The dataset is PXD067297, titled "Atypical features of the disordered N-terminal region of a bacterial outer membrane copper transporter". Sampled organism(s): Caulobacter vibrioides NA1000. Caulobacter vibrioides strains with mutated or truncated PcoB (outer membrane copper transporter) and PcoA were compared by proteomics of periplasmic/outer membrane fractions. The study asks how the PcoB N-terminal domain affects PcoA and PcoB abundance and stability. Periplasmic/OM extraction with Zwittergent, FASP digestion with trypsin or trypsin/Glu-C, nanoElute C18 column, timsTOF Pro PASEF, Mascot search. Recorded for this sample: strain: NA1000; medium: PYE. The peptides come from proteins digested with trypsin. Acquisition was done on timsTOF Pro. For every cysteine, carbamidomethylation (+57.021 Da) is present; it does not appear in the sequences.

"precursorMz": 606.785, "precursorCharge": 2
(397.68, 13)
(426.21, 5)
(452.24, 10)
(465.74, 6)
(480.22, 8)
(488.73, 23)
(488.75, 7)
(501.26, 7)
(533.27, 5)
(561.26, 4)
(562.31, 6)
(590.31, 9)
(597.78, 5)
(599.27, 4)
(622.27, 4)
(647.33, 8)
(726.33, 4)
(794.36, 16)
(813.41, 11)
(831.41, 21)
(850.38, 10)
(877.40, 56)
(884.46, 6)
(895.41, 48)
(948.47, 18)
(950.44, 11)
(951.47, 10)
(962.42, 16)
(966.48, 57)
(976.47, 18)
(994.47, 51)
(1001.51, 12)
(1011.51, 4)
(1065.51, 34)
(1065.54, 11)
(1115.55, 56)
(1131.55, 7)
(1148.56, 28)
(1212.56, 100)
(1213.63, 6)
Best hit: HLTTHGM(+15.99)TVAE
Confidence in the match: 0.99
Calculated mass: 1211.5605 Da | Matched intensity: 68% | Protein: ROS/MUCR transcriptional regulator MucR1 (mucR1, A0A0H3C569) | Organism: Caulobacter vibrioides | Measured neutral mass: 1211.555 Da
Peak assignments: {"1212.56": "precursor+", "966.48": "a9+", "877.40": "b8-H2O+", "994.47": "b9+", "895.41": "b8+", "1065.51": "b10+", "488.73": "b9-H2O++", "831.41": "b8-CH4SO+", "976.47": "b9-H2O+", "962.42": "y9+", "794.36": "b7+", "397.68": "b7++", "1001.51": "b10-CH4SO+", "590.31": "b5+", "647.33": "b6+", "562.31": "a5+", "597.78": "precursor-H2O++", "1011.51": "y10-CH4SO+"}